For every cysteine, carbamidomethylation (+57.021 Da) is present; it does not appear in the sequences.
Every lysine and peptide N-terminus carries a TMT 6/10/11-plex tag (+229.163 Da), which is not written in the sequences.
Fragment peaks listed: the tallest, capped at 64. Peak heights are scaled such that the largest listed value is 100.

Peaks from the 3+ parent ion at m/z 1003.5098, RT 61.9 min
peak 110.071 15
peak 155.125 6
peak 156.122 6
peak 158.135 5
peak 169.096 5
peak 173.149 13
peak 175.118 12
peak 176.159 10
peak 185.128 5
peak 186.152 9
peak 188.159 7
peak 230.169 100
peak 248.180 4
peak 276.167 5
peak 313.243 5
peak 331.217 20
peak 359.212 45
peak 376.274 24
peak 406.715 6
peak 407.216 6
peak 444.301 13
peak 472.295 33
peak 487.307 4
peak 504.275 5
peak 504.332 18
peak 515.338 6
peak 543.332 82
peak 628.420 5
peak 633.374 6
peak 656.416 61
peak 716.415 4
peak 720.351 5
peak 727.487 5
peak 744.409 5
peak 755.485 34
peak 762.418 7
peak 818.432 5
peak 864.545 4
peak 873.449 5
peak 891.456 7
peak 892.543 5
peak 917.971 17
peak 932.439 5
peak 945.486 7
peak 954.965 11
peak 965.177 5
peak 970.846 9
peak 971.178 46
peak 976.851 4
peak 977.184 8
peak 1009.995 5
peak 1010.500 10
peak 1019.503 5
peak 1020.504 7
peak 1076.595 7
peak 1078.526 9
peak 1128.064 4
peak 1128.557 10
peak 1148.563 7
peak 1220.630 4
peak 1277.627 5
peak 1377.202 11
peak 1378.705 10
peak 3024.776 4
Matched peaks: 110.071 imm. H, 185.128 internal-IA, 230.169 tag ion, 331.217 a1+, 359.212 b1+, 376.274 y1+, 444.301 a2+, 472.295 b2+, 487.307 y2-NH3+, 504.332 y2+, 515.338 a3+, 543.332 b3+, 628.420 a4+, 633.374 y3+, 656.416 b4+, 727.487 a5+, 744.409 y4-H2O+, 755.485 b5+, 762.418 y4+, 864.545 a6+, 873.449 y5-H2O+, 891.456 y5+, 892.543 b6+, 917.971 y11++, 970.846 parent-H3PO4+++, 1009.995 y13-H3PO4++, 1010.500 y13-H3PO4++ M+1, 1020.504 y6+, 1076.595 b8-H3PO4+, 1078.526 y14-H3PO4++, 1128.064 y15-H3PO4++, 1128.557 y15-H3PO4++ M+1, 1148.563 y7+
Putative peptide: EIAIVHS[Phospho]DAEKEQEEEEQK
Match confidence: firm, 99%
Mods: phosphorylation on S7
Backbone bonds with an ion: 14 of 18
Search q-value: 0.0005
Protein: Pinin (PNN, Q9H307)
Location: 341-359
Precursor neutral mass: 3007.508 Da
Order not shown by the fragments: S7-D8, A9-E12

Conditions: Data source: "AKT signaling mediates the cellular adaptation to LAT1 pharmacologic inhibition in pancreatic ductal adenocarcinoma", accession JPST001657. The sample material stems from Homo sapiens. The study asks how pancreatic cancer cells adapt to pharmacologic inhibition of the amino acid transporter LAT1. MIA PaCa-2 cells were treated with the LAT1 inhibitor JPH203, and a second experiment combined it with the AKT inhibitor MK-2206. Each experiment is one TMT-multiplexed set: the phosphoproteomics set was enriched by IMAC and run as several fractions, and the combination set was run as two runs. Digest: trypsin. Run on Q Exactive.